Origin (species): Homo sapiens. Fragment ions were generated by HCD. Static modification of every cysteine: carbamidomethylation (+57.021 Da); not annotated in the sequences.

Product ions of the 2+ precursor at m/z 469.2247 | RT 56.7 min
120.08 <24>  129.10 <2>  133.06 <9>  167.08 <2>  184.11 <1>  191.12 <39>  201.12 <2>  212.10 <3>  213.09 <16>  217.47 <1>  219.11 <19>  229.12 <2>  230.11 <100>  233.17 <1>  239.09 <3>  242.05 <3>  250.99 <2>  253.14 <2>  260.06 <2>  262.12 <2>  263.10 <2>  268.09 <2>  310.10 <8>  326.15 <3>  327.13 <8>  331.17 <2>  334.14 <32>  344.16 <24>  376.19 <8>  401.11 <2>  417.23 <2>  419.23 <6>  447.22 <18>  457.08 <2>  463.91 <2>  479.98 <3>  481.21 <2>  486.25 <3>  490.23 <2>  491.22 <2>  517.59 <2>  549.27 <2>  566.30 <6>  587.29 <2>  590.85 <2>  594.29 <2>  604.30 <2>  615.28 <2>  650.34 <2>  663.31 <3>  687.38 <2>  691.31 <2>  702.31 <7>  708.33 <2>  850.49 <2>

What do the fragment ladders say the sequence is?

The precursor, m/z 469.2247 with charge state 2+, has neutral mass 936.435 Da.

Start at 19.018 (water plus a proton) and follow the y series from the C-terminus:
y1 133.06: +114.04 = N
y2 230.11: +97.05 = P
y3 344.16: +114.05 = N
y4 491.22: +147.06 = F
y5 604.30: +113.08 = L/I
Remainder from the last y ion to MH+: 333.14 = a gap, perhaps F + W

Start at 1.007 (a proton) and follow the b series from the N-terminus:
b2 219.11: +218.10 = a gap, perhaps A + F
b3 334.14: +115.03 = D
b4 447.22: +113.08 = L/I
b5 594.29: +147.07 = F
b6 708.33: +114.04 = N
MH+ less water exceeds the last b ion by 211.10, corresponding to a gap, perhaps N + P

Reading, N- to C-terminus: {218.10}DLFNPN (unresolved stretches are given as masses). Any L could be I.

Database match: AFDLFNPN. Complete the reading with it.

218.10: AF, 218.106 by calculation
Its calculated mass is 936.434 Da, and the precursor gives 936.435.

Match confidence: 0.99
Labelled peaks:
120.08,immonium F
133.06,y1
191.12,a2
201.12,DL-28 internal
212.10,y2-18
213.09,y2-17
219.11,b2
229.12,DL internal
230.11,y2
262.12,FN internal
263.10,FD internal
326.15,y3-18
327.13,y3-17
334.14,b3
344.16,y3
376.19,FDL internal
419.23,a4
447.22,b4
490.23,DLFN internal
491.22,y4
566.30,a5
594.29,b5
604.30,y5
691.31,b6-17
702.31,y6-17
708.33,b6